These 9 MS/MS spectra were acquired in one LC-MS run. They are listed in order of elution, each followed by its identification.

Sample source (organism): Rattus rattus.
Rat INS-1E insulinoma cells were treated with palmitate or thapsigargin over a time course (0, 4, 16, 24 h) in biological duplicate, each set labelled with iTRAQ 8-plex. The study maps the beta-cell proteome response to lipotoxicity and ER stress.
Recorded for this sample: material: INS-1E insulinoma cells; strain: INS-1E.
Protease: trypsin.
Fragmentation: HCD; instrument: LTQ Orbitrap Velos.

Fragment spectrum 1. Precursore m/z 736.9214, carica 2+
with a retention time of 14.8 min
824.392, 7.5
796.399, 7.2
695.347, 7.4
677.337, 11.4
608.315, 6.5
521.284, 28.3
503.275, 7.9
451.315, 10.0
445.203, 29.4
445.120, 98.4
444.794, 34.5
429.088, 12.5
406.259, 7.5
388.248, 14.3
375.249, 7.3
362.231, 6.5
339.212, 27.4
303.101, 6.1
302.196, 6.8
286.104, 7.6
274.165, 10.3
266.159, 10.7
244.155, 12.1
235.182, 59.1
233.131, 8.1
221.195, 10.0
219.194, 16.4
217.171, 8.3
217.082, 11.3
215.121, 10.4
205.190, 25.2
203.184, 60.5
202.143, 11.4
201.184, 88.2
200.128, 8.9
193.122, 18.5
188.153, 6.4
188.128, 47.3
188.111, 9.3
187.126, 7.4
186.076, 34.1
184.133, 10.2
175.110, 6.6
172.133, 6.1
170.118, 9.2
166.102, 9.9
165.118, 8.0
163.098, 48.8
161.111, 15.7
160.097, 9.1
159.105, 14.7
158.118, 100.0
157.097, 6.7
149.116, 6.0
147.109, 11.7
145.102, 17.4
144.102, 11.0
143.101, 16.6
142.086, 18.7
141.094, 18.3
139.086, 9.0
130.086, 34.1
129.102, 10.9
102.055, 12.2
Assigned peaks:
  451.315 y1 +K(+304.21)
  406.259 b1 +(+304.21)-T
  521.284 b2 +D
  608.315 b3 +S
  695.347 b4 +S
  824.392 b5 +E
  503.275 b2-H2O
  677.337 b4-H2O
  796.399 a5
  102.055 immonium E
Possible identities:
  (+304.21)-TDSSEVVK(+304.21) - 0.90
Monoisotopic mass: 1471.8343 Da; Precursor error: -4.1 ppm; Intensity explained: 9%; Protein match: E3 ubiquitin-protein ligase UHRF (Uhrf2, A0ABK0LZ93); Measured neutral mass: 1471.828 Da

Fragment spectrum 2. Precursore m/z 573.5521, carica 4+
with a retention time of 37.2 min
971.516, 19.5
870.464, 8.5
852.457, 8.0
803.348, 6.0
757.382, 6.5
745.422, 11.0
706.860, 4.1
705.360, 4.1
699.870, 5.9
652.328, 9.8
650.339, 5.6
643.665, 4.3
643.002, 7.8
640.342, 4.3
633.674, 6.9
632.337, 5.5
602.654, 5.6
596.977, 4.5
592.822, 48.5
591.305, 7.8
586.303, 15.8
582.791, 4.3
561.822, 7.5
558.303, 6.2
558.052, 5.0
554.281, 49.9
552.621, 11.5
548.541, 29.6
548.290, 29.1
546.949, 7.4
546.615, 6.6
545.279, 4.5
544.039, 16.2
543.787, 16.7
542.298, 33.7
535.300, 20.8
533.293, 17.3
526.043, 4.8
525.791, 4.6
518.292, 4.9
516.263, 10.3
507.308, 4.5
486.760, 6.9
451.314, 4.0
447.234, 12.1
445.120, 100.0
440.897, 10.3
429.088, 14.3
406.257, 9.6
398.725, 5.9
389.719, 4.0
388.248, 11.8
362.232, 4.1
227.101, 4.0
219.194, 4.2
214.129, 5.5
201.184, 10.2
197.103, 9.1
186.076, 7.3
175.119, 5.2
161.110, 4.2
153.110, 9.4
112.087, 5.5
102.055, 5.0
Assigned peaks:
  632.337 y5
  745.422 y6 +I
  971.516 y8 +PE
  592.822 y10++ +GR
  650.339 y11++ +D
  699.870 y12++ +V
  757.382 y13++ +D
  586.303 y15+++ +SR
  406.257 b1 +(+304.21)-T
  535.300 b2 +E
  389.719 b4++ +SR
  447.234 b5++ +D
  554.281 b7++ +VD
  582.791 b8++ +G
  440.897 b9+++ +R
  516.263 b11+++ +PE
  102.055 y1-H2O
  545.279 b7-H2O++
  652.328 b9-NH3++
  507.308 a2
  112.087 immonium R-NH3
Possible identities:
  (+304.21)-TESRDVDGRPEIQRLDT - 0.99
Monoisotopic mass: 2290.1820 Da; Precursor error: -1.2 ppm; Intensity explained: 36%; Protein match: CKLF-like MARVEL transmembrane domain containing 4 (Cmtm4, A0ABK0L8K2); Measured neutral mass: 2290.179 Da

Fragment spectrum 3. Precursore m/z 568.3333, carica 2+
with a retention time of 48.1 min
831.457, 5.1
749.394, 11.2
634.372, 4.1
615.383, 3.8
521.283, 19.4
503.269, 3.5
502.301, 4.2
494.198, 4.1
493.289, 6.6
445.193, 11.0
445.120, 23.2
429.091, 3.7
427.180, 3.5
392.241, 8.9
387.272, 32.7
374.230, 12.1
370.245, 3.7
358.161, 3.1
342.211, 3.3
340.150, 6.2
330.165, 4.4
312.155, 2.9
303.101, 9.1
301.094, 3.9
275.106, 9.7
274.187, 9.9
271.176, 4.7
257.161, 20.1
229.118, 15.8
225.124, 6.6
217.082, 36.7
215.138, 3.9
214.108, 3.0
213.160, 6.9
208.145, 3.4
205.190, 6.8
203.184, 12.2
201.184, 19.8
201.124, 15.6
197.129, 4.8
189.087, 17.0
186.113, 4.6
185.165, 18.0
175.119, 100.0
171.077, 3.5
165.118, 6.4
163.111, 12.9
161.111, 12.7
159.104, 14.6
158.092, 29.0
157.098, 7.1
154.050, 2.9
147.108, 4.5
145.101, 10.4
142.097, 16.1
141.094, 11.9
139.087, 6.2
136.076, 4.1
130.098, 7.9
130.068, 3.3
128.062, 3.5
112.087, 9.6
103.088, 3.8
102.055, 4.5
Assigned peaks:
  175.119 y1 +R
  274.187 y2 +V
  387.272 y3 +I
  502.301 y4 +D
  615.383 y5 +L
  392.241 b1 +(+304.21)-S
  521.283 b2 +E
  634.372 b3 +L
  749.394 b4 +D
  158.092 y1-NH3
  257.161 y2-NH3
  370.245 y3-NH3
  493.289 a2
  340.150 int ELD-H2O
  358.161 int ELD
  102.055 immonium E
  112.087 immonium R-NH3
Possible identities:
  (+304.21)-SELDIVR - 0.99
Monoisotopic mass: 1134.6551 Da; Precursor error: -2.7 ppm; Intensity explained: 40%; Measured neutral mass: 1134.652 Da

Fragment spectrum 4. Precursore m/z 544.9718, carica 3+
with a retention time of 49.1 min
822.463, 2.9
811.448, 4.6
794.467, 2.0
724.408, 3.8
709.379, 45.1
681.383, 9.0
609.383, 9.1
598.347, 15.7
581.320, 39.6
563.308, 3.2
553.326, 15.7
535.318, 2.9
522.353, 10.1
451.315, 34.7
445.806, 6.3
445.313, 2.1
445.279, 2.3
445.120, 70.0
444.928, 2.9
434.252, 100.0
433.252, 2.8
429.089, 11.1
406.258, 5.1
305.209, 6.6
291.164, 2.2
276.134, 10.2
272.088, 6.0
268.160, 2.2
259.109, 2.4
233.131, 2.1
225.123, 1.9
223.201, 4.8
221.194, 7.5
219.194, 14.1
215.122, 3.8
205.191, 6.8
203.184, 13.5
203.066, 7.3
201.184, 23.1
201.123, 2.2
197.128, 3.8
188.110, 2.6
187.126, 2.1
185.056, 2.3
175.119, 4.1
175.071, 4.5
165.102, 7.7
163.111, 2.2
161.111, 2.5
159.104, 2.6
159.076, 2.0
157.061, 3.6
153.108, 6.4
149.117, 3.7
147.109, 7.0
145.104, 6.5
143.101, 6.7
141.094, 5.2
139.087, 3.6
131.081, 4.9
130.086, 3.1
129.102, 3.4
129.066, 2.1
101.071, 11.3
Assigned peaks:
  451.315 y1 +K(+304.21)
  522.353 y2 +A
  609.383 y3 +S
  724.408 y4 +D
  811.448 y5 +S
  434.252 b1 +(+304.21)-E
  581.320 b2 +F
  709.379 b3 +Q
  822.463 b4 +L
  563.308 b2-H2O
  406.258 a1
  553.326 a2
  681.383 a3
  794.467 a4
  131.081 int SA-CO
  159.076 int SA
  175.071 int SD-CO
  185.056 int SD-H2O
  201.123 int LS
  203.066 int SD
  276.134 int FQ
  101.071 immonium Q
  305.209 cleaved tag
Possible identities:
  (+304.21)-EFQLSDSAK(+304.21) - 0.99
Monoisotopic mass: 1631.8980 Da; Precursor error: -2.7 ppm; Intensity explained: 54%; Protein match: Guanine nucleotide-binding protein subunit alpha-11 (Gna11, Q9JID2); Measured neutral mass: 1631.894 Da

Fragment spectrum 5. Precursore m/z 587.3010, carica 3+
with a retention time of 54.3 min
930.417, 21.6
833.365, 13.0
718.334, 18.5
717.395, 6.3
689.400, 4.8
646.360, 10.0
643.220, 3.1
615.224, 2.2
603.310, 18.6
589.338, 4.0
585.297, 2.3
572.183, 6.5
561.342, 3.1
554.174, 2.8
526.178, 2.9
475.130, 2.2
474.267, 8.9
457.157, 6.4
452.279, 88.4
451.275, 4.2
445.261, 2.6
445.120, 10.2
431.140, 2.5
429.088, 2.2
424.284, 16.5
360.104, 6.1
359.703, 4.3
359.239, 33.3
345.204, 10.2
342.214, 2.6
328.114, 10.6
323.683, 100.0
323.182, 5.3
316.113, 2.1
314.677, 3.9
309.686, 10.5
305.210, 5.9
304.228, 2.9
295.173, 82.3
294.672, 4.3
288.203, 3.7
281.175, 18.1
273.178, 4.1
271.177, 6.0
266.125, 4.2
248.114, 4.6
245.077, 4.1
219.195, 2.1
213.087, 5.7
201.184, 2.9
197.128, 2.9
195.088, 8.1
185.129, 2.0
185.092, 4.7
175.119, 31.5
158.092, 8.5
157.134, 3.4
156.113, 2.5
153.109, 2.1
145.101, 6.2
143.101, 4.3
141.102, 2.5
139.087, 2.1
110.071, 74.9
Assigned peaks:
  175.119 y1 +R
  288.203 y2 +L
  359.239 y3 +A
  474.267 y4 +D
  603.310 y5 +E
  718.334 y6 +D
  833.365 y7 +D
  930.417 y8 +P
  452.279 b1 +(+304.21)-F
  589.338 b2 +H
  295.173 b2++
  646.360 b3 +G
  323.683 b3++
  717.395 b4 +A
  158.092 y1-NH3
  271.177 y2-NH3
  342.214 y3-NH3
  585.297 y5-H2O
  314.677 b3-H2O++
  424.284 a1
  561.342 a2
  689.400 a4
  157.134 int AL-CO
  185.092 int PD-CO
  185.129 int AL
  195.088 int HG
  213.087 int PD
  245.077 int DE
  266.125 int HGA
  316.113 int EDA
  328.114 int PDD
  360.104 int DDE
  431.140 int DEDA
  457.157 int PDDE
  475.130 int DDED
  572.183 int PDDED
  643.220 int PDDEDA
  110.071 immonium H
  305.210 cleaved tag
Possible identities:
  (+304.21)-FHGALPDDEDALR - 0.99
Monoisotopic mass: 1758.8844 Da; Precursor error: -1.8 ppm; Intensity explained: 84%; Measured neutral mass: 1758.881 Da

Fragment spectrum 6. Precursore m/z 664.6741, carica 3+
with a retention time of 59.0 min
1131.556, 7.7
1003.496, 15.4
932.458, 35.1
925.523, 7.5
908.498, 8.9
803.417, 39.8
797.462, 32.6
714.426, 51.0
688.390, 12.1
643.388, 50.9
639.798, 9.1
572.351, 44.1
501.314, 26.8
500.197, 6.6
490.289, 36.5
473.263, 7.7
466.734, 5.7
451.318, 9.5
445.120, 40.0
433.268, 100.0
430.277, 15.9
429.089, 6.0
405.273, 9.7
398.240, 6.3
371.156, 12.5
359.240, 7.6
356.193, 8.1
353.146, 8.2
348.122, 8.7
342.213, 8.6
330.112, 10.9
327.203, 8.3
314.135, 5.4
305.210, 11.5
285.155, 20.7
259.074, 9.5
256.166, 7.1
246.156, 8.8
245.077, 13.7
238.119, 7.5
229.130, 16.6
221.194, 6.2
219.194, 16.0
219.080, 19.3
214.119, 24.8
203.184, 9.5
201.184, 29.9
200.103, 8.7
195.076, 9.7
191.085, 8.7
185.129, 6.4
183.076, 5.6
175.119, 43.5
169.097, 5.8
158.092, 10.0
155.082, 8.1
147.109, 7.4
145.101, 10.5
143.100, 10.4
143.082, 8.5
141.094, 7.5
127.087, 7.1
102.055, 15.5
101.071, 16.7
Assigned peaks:
  175.119 y1 +R
  246.156 y2 +A
  359.240 y3 +L
  430.277 y4 +A
  501.314 y5 +A
  572.351 y6 +A
  643.388 y7 +A
  714.426 y8 +A
  433.268 b1 +(+304.21)-Q
  490.289 b2 +G
  688.390 b4 +PT
  803.417 b5 +D
  932.458 b6 +E
  1003.496 b7 +A
  1131.556 b8 +Q
  158.092 y1-NH3
  229.130 y2-NH3
  342.213 y3-NH3
  797.462 y9-CH4SO
  925.523 y10-CH4SO
  473.263 b2-NH3
  405.273 a1
  127.087 int GP-CO
  143.082 int AA
  155.082 int GP
  185.129 int AL
  191.085 int M(+15.99)A-CO
  200.103 int AQ
  214.119 int AAA
  219.080 int M(+15.99)A
  245.077 int DE
  256.166 int AAL
  285.155 int AAAA
  314.135 int PTD
  327.203 int AAAL
  371.156 int GPTD
  101.071 immonium Q
  102.055 immonium E
  305.210 cleaved tag
Possible identities:
  (+304.21)-QGPTDEAQM(+15.99)AAAAALAR - 0.99
Monoisotopic mass: 1991.0049 Da; Precursor error: -2.2 ppm; Intensity explained: 75%; Measured neutral mass: 1991.000 Da

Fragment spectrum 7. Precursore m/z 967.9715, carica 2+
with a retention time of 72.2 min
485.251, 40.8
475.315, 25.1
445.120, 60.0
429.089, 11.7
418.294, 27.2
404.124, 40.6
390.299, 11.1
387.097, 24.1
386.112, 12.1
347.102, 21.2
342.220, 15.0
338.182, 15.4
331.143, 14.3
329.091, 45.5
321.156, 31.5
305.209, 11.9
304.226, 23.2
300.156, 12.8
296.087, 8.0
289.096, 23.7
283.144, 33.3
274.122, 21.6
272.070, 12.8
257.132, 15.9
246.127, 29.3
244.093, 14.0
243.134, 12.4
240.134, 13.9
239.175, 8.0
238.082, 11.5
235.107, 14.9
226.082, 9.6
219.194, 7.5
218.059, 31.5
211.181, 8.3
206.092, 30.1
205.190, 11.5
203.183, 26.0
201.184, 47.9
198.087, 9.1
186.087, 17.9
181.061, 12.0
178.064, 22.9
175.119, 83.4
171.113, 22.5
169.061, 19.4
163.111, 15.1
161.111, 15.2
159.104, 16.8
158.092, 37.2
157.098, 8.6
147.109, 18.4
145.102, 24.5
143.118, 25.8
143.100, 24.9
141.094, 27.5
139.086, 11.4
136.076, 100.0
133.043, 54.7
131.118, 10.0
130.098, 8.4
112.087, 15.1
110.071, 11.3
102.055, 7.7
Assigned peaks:
  175.119 y1 +R
  338.182 y2 +Y
  485.251 y3 +F
  418.294 b1 +(+304.21)-I
  475.315 b2 +G
  158.092 y1-NH3
  321.156 y2-NH3
  390.299 a1
  300.156 int GLE
  329.091 int EGC(+57.02)-H2O
  331.143 int GC(+57.02)L
  347.102 int EGC(+57.02)
  404.124 int C(+57.02)QD
  102.055 immonium E
  112.087 immonium R-NH3
  133.043 immonium C(cam)
  136.076 immonium Y
  305.209 cleaved tag
Possible identities:
  (+304.21)-IGLEGC(+57.02)LC(+57.02)QDFYR - 0.90
Monoisotopic mass: 1933.9333 Da; Precursor error: -2.5 ppm; Intensity explained: 41%; Protein match: Cleavage and polyadenylation specificity factor subunit 2 (Cpsf2, A0A0G2KA08); Measured neutral mass: 1933.928 Da

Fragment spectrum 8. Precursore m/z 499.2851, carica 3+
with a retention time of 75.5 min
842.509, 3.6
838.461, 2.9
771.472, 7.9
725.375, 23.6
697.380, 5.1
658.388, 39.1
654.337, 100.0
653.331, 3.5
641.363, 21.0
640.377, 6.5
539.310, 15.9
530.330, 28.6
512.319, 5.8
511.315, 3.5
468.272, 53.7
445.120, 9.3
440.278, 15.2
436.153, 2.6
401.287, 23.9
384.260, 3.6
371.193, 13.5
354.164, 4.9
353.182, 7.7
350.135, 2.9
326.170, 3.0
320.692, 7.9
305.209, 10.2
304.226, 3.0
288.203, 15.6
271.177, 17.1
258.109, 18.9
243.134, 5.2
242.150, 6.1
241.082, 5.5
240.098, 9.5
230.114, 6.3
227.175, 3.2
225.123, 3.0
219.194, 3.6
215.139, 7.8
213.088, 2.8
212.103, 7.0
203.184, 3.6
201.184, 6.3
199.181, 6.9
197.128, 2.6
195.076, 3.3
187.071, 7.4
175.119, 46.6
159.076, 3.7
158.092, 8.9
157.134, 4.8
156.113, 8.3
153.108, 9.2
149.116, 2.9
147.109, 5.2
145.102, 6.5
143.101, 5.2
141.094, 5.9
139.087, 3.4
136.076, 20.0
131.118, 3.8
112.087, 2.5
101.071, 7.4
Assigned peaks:
  175.119 y1 +R
  288.203 y2 +I
  401.287 y3 +I
  530.330 y4 +E
  658.388 y5 +Q
  771.472 y6 +L
  842.509 y7 +A
  468.272 b1 +(+304.21)-Y
  539.310 b2 +A
  654.337 b3 +D
  725.375 b4 +A
  838.461 b5 +L
  158.092 y1-NH3
  271.177 y2-NH3
  384.260 y3-NH3
  512.319 y4-H2O
  640.377 y5-H2O
  641.363 y5-NH3
  320.692 y5-H2O++
  440.278 a1
  511.315 a2
  697.380 a4
  159.076 int AD-CO
  187.071 int AD
  199.181 int II-CO
  215.139 int EI-CO
  225.123 int EI-H2O
  227.175 int II
  230.114 int QE-CO
  240.098 int QE-H2O
  242.150 int LQ
  243.134 int EI
  258.109 int QE
  353.182 int LQE-H2O
  371.193 int LQE
  101.071 immonium Q
  112.087 immonium R-NH3
  136.076 immonium Y
  305.209 cleaved tag
Possible identities:
  (+304.21)-YADALQEIIR - 0.99
Monoisotopic mass: 1494.8349 Da; Precursor error: -1.0 ppm; Intensity explained: 83%; Measured neutral mass: 1494.833 Da

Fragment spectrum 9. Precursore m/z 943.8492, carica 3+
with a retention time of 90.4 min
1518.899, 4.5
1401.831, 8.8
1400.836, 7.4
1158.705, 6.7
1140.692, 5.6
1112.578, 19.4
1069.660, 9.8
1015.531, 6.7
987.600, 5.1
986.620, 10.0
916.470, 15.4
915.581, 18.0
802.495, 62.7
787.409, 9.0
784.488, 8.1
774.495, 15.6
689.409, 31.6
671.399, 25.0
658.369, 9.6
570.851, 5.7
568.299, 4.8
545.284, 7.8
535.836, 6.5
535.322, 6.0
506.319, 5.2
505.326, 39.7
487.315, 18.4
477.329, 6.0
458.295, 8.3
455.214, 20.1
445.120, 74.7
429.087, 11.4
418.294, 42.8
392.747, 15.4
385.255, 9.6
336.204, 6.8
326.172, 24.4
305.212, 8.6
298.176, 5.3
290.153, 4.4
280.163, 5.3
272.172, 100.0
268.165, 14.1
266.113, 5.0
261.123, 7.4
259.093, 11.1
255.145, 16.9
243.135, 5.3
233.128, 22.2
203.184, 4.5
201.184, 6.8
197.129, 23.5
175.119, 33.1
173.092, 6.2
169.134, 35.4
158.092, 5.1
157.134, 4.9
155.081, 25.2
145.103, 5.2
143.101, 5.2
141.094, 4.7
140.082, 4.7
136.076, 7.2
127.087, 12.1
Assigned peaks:
  175.119 y1 +R
  272.172 y2 +P
  385.255 y3 +L
  545.284 y4 +C(+57.02)
  658.369 y5 +I
  787.409 y6 +E
  916.470 y7 +E
  1015.531 y8 +V
  1112.578 y9 +P
  418.294 b1 +(+304.21)-L
  505.326 b2 +S
  689.409 b4 +PS
  802.495 b5 +L
  915.581 b6 +L
  986.620 b7 +A
  1158.705 b9 +TA
  1400.836 b11 +LE
  158.092 y1-NH3
  255.145 y2-NH3
  487.315 b2-H2O
  671.399 b4-H2O
  784.488 b5-H2O
  1069.660 b8-H2O
  1140.692 b9-H2O
  477.329 a2
  774.495 a5
  127.087 int GP-CO
  155.081 int GP
  169.134 int PV-CO
  173.092 int AT
  197.129 int PV
  233.128 int PY-CO
  243.135 int LE
  259.093 int EE
  261.123 int PY
  280.163 int PSL-H2O
  298.176 int PSL
  326.172 int PVE
  455.214 int PVEE
  568.299 int PVEEI
  136.076 immonium Y
  305.212 cleaved tag
  1401.831 b11 iso1
Possible identities:
  (+304.21)-LSPSLLATALEGPYPVEEIC(+57.02)LPR - 0.99
Monoisotopic mass: 2828.5301 Da; Precursor error: -1.5 ppm; Intensity explained: 79%; Measured neutral mass: 2828.526 Da